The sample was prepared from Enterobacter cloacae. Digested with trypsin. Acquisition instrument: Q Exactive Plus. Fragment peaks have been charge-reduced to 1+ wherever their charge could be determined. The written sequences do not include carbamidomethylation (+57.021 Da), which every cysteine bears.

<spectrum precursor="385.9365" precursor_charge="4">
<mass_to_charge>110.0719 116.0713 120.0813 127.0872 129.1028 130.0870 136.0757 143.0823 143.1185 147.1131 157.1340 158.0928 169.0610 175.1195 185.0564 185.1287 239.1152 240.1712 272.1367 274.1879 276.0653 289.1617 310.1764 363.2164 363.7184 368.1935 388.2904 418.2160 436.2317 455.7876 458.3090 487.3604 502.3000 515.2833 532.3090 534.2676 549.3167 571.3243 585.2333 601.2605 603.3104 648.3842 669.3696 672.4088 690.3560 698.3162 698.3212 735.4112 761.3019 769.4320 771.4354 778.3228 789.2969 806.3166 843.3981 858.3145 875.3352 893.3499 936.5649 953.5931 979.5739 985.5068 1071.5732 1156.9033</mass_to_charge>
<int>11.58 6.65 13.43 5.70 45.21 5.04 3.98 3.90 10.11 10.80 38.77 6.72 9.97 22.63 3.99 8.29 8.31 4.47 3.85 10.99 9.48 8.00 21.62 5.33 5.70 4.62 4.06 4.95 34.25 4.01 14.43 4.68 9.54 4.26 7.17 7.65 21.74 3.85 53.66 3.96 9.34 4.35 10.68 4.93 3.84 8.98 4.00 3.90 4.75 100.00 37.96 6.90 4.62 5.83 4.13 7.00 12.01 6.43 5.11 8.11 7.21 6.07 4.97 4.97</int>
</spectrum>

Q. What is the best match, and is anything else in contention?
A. SNDTHNHSVIFNR (very strong)

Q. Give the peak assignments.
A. 110.0719 Imm-H | 120.0813 Imm-F | 158.0928 y1-NH3 | 175.1195 y1 | 185.0564 b2-NH3 | 272.1367 y2-NH3 | 289.1617 y2 | 436.2317 y3 | 549.3167 y4 | 648.3842 y5 | 735.4112 y6 | 778.3228 a7 | 789.2969 b7-NH3 | 806.3166 b7 | 875.3352 b8-H2O | 893.3499 b8

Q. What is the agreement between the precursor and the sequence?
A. The computed m/z is 385.9367; the error is therefore -0.6 ppm.

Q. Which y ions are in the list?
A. y1, y2, y3, y4, y5 and y6.

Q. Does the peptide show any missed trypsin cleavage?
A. Count: 0.